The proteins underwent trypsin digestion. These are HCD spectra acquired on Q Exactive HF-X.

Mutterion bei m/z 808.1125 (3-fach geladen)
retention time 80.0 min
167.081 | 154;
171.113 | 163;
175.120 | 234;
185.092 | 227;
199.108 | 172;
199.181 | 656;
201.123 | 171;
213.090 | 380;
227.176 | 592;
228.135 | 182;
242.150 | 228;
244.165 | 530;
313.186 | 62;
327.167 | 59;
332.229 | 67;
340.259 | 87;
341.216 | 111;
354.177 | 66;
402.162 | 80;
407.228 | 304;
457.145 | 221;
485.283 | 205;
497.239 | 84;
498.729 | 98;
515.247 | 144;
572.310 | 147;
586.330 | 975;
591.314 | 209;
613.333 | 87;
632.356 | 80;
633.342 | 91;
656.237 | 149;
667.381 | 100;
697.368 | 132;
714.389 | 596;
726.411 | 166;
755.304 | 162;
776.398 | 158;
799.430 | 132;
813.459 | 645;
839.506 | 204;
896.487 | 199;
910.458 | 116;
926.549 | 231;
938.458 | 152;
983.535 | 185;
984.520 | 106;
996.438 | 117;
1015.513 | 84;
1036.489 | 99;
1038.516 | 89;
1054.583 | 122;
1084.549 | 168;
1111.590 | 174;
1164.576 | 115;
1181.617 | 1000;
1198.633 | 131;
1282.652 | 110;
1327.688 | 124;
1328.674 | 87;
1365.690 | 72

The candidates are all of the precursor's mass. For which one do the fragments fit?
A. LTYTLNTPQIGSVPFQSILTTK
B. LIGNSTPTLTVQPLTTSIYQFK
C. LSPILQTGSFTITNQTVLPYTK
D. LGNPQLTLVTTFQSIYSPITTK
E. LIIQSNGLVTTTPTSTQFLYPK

Answer: E
The counts of b and y ions that match are 0 for A, 2 for B, 2 for C, 1 for D and 11 for E.

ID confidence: almost certain
Fragment annotation: 1181.617 y10 | 199.181 a2 | 227.176 b2 | 244.165 y2 | 407.228 y3 | 591.314 y10 2+ | 839.506 b8 | 896.487 y7 | 726.411 b7 | 515.247 internal-PTSTQ | 1282.652 y11 | 667.381 y5 | 340.259 b3 | 1365.690 y12-H2O